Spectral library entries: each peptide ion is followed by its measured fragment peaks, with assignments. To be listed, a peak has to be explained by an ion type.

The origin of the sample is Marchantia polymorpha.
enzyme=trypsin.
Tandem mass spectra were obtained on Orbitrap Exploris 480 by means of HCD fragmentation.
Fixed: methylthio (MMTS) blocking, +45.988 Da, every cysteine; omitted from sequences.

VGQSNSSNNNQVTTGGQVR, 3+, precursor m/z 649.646
157.097	5	b2
175.119	12	y1
186.087	6	GQ internal
229.093	4	NN internal
243.109	4	NQ internal
257.161	4	a3
285.155	9	b3
372.188	3	b4
459.267	7	y4
516.287	32	y5
573.262	4	b6
617.335	33	y6
718.385	100	y7
817.452	34	y8
871.355	3	b9-17
945.510	6	y9
1002.426	4	b10
1113.457	4	b11-17
ID confidence: 0.99